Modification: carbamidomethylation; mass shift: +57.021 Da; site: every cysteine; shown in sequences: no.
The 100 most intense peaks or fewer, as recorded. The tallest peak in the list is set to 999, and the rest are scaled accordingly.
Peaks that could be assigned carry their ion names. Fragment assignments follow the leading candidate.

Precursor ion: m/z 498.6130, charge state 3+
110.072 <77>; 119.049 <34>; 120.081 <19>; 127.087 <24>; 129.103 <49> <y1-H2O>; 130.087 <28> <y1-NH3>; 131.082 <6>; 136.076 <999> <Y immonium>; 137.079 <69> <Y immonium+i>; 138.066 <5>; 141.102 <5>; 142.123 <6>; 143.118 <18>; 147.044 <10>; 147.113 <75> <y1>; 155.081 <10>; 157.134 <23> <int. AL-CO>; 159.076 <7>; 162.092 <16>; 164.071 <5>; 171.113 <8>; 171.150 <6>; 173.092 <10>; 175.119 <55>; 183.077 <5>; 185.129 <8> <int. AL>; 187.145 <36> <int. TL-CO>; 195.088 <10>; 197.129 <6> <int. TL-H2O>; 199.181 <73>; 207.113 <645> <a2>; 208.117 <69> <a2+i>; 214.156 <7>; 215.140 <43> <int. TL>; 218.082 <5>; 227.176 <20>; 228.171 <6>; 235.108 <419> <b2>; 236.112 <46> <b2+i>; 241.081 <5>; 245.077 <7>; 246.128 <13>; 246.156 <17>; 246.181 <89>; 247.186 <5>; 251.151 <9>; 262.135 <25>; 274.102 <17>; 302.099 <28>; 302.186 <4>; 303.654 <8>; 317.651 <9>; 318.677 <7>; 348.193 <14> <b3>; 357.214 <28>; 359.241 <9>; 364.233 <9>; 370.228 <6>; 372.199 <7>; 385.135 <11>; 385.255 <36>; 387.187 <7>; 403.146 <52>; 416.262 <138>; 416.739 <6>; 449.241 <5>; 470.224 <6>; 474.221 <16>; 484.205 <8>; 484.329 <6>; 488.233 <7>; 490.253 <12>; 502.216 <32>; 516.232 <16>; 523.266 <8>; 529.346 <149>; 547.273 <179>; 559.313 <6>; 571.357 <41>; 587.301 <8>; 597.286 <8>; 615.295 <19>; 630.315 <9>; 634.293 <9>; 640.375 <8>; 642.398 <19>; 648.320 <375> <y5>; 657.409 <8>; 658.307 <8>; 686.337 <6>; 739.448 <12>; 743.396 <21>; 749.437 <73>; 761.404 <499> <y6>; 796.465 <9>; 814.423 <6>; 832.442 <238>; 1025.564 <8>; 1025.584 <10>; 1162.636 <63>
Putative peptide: YALKRTLNNLCK (prob. 90%)
Mods: only the fixed ones
Theoretical neutral mass: 1492.8184 Da
Error: -0.8 ppm
Intensity explained: 63%
Bonds covered: 5 of 11
Source protein: Olfactory receptor (Or8k3, Q8VGS0)
Observed mass: 1492.817 Da
Stretches of unproven order: Y1-A2, K4-T6, N8-C11

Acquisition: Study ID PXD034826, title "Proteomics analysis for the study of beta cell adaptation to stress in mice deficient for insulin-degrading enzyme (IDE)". Species sampled: Mus musculus. Sample details: strain: NOD; material: pancreatic islets. enzyme=trypsin. Source instrument: timsTOF. Charge deconvolution was applied to those fragments whose charge was readable.